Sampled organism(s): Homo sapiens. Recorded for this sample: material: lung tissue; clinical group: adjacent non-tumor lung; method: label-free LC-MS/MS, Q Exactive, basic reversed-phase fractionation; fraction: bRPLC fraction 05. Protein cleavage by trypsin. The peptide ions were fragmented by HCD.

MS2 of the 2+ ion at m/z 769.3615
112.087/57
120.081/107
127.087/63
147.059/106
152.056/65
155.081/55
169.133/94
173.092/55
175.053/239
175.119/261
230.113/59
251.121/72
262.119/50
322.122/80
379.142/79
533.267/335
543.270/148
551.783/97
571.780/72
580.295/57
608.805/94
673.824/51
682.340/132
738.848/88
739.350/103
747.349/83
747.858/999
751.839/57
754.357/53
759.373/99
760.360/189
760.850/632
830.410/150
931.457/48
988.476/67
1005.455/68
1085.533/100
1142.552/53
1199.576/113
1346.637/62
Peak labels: 112.09 imm R-NH3; 120.08 imm F; 127.09 int GP-CO; 147.06 a1; 155.08 int GP; 173.09 int TA; 175.05 b1; 175.12 y1; 230.11 int GTA; 262.12 int FGG; 322.12 b2; 379.14 b3; 533.27 y5; 543.27 y11-NH3++; 551.78 y11++; 571.78 y12-NH3++; 580.30 y12++; 608.81 y13++; 673.82 y14-NH3++; 682.34 y14++; 759.37 y7-NH3; 760.36 prec-H2O++; 760.85 prec-NH3++; 830.41 y8-NH3; 931.46 y9-NH3; 988.48 y10-NH3; 1005.46 b10; 1085.53 y11-NH3; 1142.55 y12-NH3; 1199.58 y13-NH3; 1346.64 y14-NH3
Plausible peptides: {"[Carbamyl]-MFGGPGTASRPSSSR": "90%"}
Mods: carbamylation on the N-terminus | Theoretical neutral mass: 1536.7103 Da | Bond coverage: 6 of 14 | Protein match: Vimentin (VIM, P08670) | Location: 14-28